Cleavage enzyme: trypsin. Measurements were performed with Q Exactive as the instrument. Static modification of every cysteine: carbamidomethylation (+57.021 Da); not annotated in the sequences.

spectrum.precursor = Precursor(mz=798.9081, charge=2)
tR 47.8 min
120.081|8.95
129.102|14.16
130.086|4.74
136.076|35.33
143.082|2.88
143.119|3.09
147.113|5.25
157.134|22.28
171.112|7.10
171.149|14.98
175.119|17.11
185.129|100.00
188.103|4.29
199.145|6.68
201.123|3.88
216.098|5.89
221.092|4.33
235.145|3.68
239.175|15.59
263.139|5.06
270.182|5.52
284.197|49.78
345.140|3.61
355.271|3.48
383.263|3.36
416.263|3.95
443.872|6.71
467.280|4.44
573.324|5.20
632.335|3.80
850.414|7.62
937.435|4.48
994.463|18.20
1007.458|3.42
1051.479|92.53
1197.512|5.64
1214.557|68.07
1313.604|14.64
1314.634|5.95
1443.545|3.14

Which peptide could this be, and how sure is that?
IAVVYGGSSMSEQLR [99%]

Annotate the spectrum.
185.129 b2 | 1051.479 y10 | 1214.557 y11 | 284.197 b3 | 136.076 imm Y | 157.134 a2 | 994.463 y9 | 175.119 y1 | 171.149 int. VV-CO | 1313.604 y12 | 850.414 y7 | 171.112 int. AV | 199.145 int. VV | 1197.512 y11-NH3 | 270.182 int. AVV | 263.139 int. VY | 937.435 y8 | 221.092 int. YG | 416.263 y3 | 632.335 y5 | 235.145 int. VY-CO | 345.140 int. SEQ | 355.271 a4 | 383.263 b4 | 143.119 int. AV-CO